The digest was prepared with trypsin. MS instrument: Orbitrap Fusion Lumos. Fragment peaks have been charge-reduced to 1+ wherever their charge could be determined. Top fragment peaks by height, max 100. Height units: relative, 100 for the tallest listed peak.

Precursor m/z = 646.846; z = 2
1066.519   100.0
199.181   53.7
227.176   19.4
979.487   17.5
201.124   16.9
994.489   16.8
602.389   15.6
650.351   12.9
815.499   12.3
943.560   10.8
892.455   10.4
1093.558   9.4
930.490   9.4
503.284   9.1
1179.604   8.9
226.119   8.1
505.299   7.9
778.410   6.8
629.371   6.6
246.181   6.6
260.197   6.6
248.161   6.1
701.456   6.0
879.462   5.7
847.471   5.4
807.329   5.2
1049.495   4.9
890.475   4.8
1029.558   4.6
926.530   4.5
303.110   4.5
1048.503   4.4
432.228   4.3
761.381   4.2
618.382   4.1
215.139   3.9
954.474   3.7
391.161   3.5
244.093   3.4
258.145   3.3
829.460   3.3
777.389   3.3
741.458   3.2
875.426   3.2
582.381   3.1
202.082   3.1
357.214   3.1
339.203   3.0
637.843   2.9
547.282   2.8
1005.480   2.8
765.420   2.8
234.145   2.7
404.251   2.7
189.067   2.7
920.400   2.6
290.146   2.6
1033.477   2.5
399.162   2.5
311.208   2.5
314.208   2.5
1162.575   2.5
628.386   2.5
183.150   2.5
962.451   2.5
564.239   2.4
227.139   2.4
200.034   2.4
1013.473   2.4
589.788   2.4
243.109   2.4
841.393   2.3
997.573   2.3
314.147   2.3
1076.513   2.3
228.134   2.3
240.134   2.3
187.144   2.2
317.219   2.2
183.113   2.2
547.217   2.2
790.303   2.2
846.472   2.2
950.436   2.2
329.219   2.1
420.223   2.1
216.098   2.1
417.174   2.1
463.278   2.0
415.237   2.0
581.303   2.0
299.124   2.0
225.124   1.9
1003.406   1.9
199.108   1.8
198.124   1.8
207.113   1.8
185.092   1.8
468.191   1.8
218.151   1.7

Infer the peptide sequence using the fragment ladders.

For the precursor at m/z 646.846 in charge state 2+, the neutral mass is 1291.677 Da.

The y series goes from the C-terminus, and its starting value is water plus a proton (19.018):
y2 260.197: +241.179 = possibly K + L/I
y4 503.284: +243.087 = possibly D + Q, or E + N, or G + W
y5 650.351: +147.067 = F
y6 778.410: +128.059 = Q
y7 892.455: +114.045 = N
y8 979.487: +87.032 = S
y9 1066.519: +87.032 = S
y10 1179.604: +113.085 = L/I
Last y -> MH+ (whole peptide): 113.08 = L/I

From the N-terminus, the b series, with one proton (1.007) as its origin:
b2 227.176: +226.169 = perhaps L/I + L/I
b3 314.208: +87.032 = S

These steps get as far as LLSSNQF(243.087 Da)(241.179 Da), leaving the gaps open. Each L may be isoleucine.

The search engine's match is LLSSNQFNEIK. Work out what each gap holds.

NE weighs 243.086, for the gap of 243.087.
IK weighs 241.179, for the gap of 241.179.
The peptide's calculated mass is 1291.677 Da.

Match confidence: 99%
Marked peaks: 260.197 -> y(2)+; 503.284 -> y(4)+; 650.351 -> y(5)+; 778.410 -> y(6)+; 892.455 -> y(7)+; 979.487 -> y(8)+; 1066.519 -> y(9)+; 1179.604 -> y(10)+; 227.176 -> b(2)+; 314.208 -> b(3)+; 761.381 -> y(6)-NH3+; 875.426 -> y(7)-NH3+; 962.451 -> y(8)-NH3+; 1048.503 -> y(9)-H2O+; 1049.495 -> y(9)-NH3+; 1162.575 -> y(10)-NH3+; 581.303 -> y(10)-H2O++; 199.181 -> a(2)+; 637.843 -> p-H2O++; 183.113 -> int LS-H2O; 201.124 -> int LS; 202.082 -> int SN; 216.098 -> int NE-CO; 243.109 -> int NQ; 244.093 -> int NE; 391.161 -> int FNE; 417.174 -> int SSNQ